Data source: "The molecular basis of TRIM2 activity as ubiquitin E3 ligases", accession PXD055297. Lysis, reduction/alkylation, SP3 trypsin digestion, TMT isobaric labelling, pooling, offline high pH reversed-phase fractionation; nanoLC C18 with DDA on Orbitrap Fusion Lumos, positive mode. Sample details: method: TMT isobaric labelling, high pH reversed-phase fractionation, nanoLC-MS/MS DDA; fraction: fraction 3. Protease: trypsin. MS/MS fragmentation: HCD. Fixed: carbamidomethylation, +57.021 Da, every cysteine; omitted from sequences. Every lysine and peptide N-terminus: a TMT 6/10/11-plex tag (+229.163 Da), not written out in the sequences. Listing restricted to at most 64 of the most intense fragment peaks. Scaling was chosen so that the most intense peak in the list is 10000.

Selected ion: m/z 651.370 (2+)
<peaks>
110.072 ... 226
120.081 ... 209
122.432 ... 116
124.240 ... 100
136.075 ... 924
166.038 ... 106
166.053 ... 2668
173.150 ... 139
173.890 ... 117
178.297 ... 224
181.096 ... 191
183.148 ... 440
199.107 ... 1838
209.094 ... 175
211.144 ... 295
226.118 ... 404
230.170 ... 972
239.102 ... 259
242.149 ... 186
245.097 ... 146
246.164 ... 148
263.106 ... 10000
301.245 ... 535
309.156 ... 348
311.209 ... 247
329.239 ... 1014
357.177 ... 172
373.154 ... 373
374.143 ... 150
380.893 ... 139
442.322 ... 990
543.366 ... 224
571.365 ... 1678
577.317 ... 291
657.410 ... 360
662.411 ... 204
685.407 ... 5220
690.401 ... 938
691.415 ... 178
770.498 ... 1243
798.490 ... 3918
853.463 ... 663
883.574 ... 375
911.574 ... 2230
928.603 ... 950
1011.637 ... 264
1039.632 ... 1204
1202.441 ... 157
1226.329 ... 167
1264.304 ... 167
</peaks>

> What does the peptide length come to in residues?
Residues: 9.

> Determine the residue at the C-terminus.
Residue: methionine (M).

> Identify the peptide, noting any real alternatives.
VLENILQPM(+15.99)
Match probability: 99%

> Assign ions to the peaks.
m/z 166.053: y1
m/z 199.107: y2-64
m/z 226.118: internal QP
m/z 230.170: whole tag
m/z 242.149: internal LQ
m/z 245.097: y2-18
m/z 263.106: y2
m/z 301.245: a1
m/z 329.239: b1
m/z 357.177: internal LEN
m/z 373.154: y3-18
m/z 442.322: b2
m/z 543.366: a3
m/z 571.365: b3
m/z 657.410: a4
m/z 685.407: b4
m/z 770.498: a5
m/z 798.490: b5
m/z 883.574: a6
m/z 911.574: b6
m/z 1011.637: a7
m/z 1039.632: b7

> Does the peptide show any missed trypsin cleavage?
The peptide contains none.